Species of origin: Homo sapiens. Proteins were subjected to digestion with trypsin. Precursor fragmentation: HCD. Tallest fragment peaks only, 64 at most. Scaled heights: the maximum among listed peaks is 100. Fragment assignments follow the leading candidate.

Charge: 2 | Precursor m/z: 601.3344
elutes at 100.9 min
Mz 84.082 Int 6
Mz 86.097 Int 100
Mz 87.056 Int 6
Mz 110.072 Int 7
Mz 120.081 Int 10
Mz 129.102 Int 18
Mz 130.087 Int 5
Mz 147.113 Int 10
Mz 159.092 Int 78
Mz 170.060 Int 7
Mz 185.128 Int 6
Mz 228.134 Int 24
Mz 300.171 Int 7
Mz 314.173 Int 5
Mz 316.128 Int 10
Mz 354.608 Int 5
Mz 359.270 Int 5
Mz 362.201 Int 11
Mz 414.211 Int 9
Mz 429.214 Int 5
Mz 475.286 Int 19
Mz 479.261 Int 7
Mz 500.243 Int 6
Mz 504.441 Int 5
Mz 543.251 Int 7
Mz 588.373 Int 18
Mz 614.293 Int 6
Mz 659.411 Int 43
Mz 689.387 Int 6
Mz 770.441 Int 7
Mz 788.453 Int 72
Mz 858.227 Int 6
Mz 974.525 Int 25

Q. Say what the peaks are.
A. 147.113 y1, 362.201 y3, 475.286 y4, 588.373 y5, 659.411 y6, 788.453 y7, 974.525 y8, 228.134 b2, 414.211 b3, 543.251 b4, 614.293 b5, 129.102 y1-H2O, 130.087 y1-NH3, 770.441 y7-H2O, 479.261 y8-NH3++, 87.056 a1, 185.128 int AL, 300.171 int LW, 314.173 int EAL, 316.128 int WE, 429.214 int LWE, 84.082 K-NH3 immonium, 86.097 L/I immonium, 159.092 W immonium

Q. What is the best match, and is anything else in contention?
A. (+43.01)-ALWEALLNTK
Posterior probability: 99%
Alternatives: none found

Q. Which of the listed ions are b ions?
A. b2, b3, b4 and b5.

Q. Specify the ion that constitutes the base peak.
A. m/z 86.097, ion L/I immonium, the immonium ion of leucine or isoleucine.

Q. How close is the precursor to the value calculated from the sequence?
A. Referenced to the computed m/z of 601.3324, the error is +3.3 ppm.

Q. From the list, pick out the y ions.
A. y1, y3, y4, y5, y6, y7 and y8.